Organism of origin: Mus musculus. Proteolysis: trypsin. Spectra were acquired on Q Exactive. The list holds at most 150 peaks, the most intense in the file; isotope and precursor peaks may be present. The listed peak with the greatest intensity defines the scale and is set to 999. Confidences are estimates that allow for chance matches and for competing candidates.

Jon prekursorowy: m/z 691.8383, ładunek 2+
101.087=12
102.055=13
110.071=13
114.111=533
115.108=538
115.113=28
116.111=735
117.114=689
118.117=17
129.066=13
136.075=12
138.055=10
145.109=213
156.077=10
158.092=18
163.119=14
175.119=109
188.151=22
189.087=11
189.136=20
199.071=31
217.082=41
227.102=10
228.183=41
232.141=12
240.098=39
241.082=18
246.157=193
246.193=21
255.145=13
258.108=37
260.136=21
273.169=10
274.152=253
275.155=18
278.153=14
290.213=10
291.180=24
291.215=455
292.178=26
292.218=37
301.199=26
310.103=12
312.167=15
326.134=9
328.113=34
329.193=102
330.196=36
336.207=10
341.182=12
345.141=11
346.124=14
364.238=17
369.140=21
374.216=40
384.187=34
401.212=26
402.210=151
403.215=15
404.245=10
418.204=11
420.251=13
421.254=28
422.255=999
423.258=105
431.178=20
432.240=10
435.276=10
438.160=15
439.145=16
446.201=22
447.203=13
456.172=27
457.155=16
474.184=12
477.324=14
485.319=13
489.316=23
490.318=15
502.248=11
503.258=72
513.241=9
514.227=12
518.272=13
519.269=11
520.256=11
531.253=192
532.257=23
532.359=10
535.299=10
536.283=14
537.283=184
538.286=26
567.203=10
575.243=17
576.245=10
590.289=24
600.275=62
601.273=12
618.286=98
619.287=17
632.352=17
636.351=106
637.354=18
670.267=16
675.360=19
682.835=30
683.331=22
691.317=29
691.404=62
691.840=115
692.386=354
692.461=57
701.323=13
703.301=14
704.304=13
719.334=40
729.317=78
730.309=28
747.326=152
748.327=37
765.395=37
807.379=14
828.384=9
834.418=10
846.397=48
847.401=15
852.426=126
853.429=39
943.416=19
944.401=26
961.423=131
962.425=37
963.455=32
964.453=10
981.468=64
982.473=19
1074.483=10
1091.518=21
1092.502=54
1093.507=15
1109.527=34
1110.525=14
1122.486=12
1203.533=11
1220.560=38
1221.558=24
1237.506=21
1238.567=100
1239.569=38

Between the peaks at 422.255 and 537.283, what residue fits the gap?
gap=115.028; residue=aspartate (D); residue mass=115.027

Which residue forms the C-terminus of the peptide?
K, lysine.

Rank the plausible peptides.
[iTRAQ4plex]-EQESEVDMK[iTRAQ4plex] - 99%

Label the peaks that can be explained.
y1+ = 291.215; y2+ = 422.255; y3+ = 537.283; y4+ = 636.351; y5+ = 765.395; y6+ = 852.426; y7+ = 981.468; y8+ = 1109.527; b1+ = 274.152; b2+ = 402.210; b3+ = 531.253; b4+ = 618.286; b5+ = 747.326; b6+ = 846.397; b7+ = 961.423; y2-H2O+ = 404.245; y3-H2O+ = 519.269; y3-NH3+ = 520.256; y6-H2O+ = 834.418; y6-NH3++ = 418.204; y7-H2O+ = 963.455; y8-H2O+ = 1091.518; y8-NH3+ = 1092.502; b3-H2O+ = 513.241; b3-NH3+ = 514.227; b4-H2O+ = 600.275; b5-H2O+ = 729.317; b6-H2O+ = 828.384; b7-H2O+ = 943.416; b7-NH3+ = 944.401; a1+ = 246.157; a2+ = 374.216; a3+ = 503.258; a4+ = 590.289; a5+ = 719.334; precursor-H2O++ = 682.835; precursor++ = 691.840; int ES-CO = 189.087; int ES-H2O = 199.071; int ES = 217.082; int QE-H2O = 240.098; int QE = 258.108; int ESE-H2O = 328.113; int QES = 345.141; int ESE = 346.124; int SEVD = 431.178; int QESE = 474.184; Imm-E = 102.055; intact tag = 145.109; reporter ion = 114.111; reporter ion = 115.108; reporter ion = 115.113; reporter ion = 116.111; reporter ion = 117.114; reporter ion 13C = 118.117; b1+ 13C = 275.155; y1+ 13C = 292.218; b2+ 13C = 403.215; y2+ 13C = 423.258; b3+ 13C = 532.257; y3+ 13C = 538.286; b4-H2O+ 13C = 601.273; b4+ 13C = 619.287; y4+ 13C = 637.354; precursor-H2O++ 13C = 683.331; b5+ 13C = 748.327; b6+ 13C = 847.401; y6+ 13C = 853.429; b7+ 13C = 962.425; y7-H2O+ 13C = 964.453; y7+ 13C = 982.473; y8-NH3+ 13C = 1093.507; y8+ 13C = 1110.525